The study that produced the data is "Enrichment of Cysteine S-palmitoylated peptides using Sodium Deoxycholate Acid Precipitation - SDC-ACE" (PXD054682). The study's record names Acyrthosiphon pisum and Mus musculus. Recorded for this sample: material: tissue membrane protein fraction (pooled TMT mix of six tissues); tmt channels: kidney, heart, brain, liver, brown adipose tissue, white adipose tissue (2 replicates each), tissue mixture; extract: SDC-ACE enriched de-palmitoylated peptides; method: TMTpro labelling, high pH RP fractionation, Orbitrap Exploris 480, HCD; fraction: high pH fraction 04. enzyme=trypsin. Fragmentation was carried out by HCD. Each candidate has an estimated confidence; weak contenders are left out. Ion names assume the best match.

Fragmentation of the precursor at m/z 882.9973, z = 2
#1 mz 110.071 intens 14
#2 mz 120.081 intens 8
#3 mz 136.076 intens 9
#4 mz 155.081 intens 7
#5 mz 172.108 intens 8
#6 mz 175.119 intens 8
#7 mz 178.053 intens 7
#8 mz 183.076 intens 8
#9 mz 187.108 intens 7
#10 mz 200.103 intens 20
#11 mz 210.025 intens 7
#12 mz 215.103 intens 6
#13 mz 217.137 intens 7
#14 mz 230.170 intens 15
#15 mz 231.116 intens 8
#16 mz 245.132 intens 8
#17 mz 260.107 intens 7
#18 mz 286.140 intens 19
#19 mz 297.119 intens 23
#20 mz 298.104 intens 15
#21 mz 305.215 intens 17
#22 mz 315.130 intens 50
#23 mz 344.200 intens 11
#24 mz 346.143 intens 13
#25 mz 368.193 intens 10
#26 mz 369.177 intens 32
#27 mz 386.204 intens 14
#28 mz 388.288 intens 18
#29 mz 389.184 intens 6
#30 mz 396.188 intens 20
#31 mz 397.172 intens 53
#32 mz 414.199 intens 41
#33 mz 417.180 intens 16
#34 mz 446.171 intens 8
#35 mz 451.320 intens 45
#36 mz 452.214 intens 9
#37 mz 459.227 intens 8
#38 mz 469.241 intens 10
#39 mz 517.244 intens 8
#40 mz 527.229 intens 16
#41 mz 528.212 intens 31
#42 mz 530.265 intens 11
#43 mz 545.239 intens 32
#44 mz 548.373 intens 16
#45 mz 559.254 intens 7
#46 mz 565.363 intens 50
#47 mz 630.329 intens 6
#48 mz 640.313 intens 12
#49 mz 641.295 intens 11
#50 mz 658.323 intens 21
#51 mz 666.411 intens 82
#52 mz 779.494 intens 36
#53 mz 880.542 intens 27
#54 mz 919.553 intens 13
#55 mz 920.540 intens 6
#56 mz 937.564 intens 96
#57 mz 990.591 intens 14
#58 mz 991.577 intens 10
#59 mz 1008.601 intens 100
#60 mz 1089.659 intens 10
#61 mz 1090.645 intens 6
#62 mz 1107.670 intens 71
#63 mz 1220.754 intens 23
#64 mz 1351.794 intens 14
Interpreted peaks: [(451.320, "y_1+ +K(+304.21)"), (565.363, "y_2+ +N"), (666.411, "y_3+ +T"), (779.494, "y_4+ +L"), (880.542, "y_5+ +T"), (937.564, "y_6+ +G"), (1008.601, "y_7+ +A"), (1107.670, "y_8+ +V"), (1220.754, "y_9+ +I"), (1351.794, "y_10+ +M"), (200.103, "b_2+ +QA"), (315.130, "b_3+ +D"), (414.199, "b_4+ +V"), (545.239, "b_5+ +M"), (658.323, "b_6+ +I"), (919.553, "y_6-H2O+"), (920.540, "y_6-NH3+"), (990.591, "y_7-H2O+"), (991.577, "y_7-NH3+"), (1089.659, "y_8-H2O+"), (1090.645, "y_8-NH3+"), (183.076, "b_2-NH3+"), (297.119, "b_3-H2O+"), (298.104, "b_3-NH3+"), (396.188, "b_4-H2O+"), (397.172, "b_4-NH3+"), (527.229, "b_5-H2O+"), (528.212, "b_5-NH3+"), (640.313, "b_6-H2O+"), (641.295, "b_6-NH3+"), (172.108, "a_2+"), (386.204, "a_4+"), (517.244, "a_5+"), (630.329, "a_6+"), (187.108, "int. DV-CO"), (215.103, "int. DV"), (217.137, "int. MI-CO"), (231.116, "int. VM"), (245.132, "int. MI"), (286.140, "int. ADV"), (344.200, "int. VMI"), (346.143, "int. DVM"), (417.180, "int. ADVM"), (459.227, "int. DVMI"), (305.215, "tag ion")]
Candidate: QADVMIVAGTLTNK(+304.21)
Confidence: confident
Formula: C70[13C]7H134N18[15N]2O24S; Precursor error: +1.4 ppm; Intensity explained: 84%; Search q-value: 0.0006; Protein match: NADH dehydrogenase [ubiquinone] iron-sulfur protein 7, mitochondrial (Ndufs7, Q9DC70); Observed mass: 1763.980 Da; Residues the ladder does not order: Q1-A2